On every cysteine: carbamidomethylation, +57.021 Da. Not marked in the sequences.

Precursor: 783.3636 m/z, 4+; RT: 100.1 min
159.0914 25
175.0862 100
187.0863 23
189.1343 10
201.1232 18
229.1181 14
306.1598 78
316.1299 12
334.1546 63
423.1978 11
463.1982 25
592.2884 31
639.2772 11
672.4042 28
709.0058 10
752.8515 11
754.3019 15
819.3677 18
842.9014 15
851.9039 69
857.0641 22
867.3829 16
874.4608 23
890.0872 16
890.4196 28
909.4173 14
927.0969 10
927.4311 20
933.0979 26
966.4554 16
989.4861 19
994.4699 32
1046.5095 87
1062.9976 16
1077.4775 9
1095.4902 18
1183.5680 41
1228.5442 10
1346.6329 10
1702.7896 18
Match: FWEVISDEHGIDPTGTYHGDSDLQLER[Methyl] (confidence 80%); alternatively FWEVISDEHGIDPTGTYHGDSDLQLE[Methyl]R (confidence 10%)
Measured neutral mass: 3129.425 Da
Fragment ions, taking the likeliest candidate:
- y1 +R[Methyl], 189.13
- y5, 672.40
- y7 +SD, 874.46
- y8 +D, 989.49
- y9 +G, 1046.51
- y10 +H, 1183.57
- y10^2+, 592.29
- y11 +Y, 1346.63
- y13^2+ +GT, 752.85
- y15 +PT, 1702.79
- y15^2+, 851.90
- y16^2+ +D, 909.42
- y18^2+ +GI, 994.47
- y19^2+ +H, 1063.00
- y19^3+, 709.01
- y22^2+ +SDE, 1228.54
- y22^3+, 819.37
- y23^3+ +I, 857.06
- y24^3+ +V, 890.09
- y25^3+ +E, 933.10
- b2 +FW, 334.15
- b3 +E, 463.20
- y15-18^2+, 842.90
- a2, 306.16
- internal IS, 201.12
- internal EV, 229.12
- internal WE, 316.13
- internal HGID, 423.20
- immonium W, 159.09
- y24^3+ iso1, 890.42

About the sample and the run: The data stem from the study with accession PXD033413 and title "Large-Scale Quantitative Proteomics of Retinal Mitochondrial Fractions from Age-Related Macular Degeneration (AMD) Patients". The sample was prepared from Homo sapiens. Recorded for this sample: material: retinal pigment epithelium, organelle-enriched fraction; clinical group: early AMD (Minnesota Grading System stage 2). Proteins were subjected to digestion with trypsin. The data come from Orbitrap Fusion Lumos.